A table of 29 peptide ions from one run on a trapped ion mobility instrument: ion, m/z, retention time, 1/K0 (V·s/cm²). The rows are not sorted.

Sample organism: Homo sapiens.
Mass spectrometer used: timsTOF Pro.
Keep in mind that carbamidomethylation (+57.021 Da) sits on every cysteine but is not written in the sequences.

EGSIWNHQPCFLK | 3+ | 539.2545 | 54.6 min | 0.782
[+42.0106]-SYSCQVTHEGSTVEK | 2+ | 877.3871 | 33.8 min | 1.114
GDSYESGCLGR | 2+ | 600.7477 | 26.8 min | 0.908
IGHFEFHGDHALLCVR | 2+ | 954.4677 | 50.0 min | 1.217
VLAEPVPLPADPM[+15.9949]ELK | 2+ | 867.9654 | 71.1 min | 1.100
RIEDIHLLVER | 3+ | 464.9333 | 46.9 min | 0.814
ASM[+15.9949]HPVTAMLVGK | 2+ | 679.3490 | 36.1 min | 0.990
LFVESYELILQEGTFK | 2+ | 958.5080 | 94.4 min | 1.159
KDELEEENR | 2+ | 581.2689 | 10.2 min | 0.872
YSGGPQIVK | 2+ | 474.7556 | 27.7 min | 0.815
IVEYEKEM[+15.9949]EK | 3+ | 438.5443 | 18.7 min | 0.794
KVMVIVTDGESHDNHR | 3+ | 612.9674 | 22.9 min | 0.885
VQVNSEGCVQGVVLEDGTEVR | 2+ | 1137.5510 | 57.6 min | 1.217
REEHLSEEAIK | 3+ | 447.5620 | 19.3 min | 0.820
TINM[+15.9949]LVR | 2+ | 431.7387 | 29.7 min | 0.783
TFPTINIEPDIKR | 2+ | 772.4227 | 61.3 min | 1.069
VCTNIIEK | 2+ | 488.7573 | 30.4 min | 0.860
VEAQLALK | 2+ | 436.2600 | 54.6 min | 0.807
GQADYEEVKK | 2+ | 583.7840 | 15.3 min | 0.891
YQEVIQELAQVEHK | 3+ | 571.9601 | 57.4 min | 0.857
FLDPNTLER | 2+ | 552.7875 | 48.9 min | 0.885
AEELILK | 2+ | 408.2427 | 39.4 min | 0.785
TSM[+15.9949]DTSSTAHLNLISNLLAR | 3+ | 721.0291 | 74.3 min | 0.913
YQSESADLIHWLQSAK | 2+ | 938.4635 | 74.3 min | 1.193
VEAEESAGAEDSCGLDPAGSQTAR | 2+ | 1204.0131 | 39.2 min | 1.224
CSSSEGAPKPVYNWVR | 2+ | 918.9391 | 43.0 min | 1.154
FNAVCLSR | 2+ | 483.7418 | 38.3 min | 0.829
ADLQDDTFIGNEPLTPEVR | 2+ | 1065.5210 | 72.4 min | 1.210
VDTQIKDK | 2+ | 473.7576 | 9.0 min | 0.824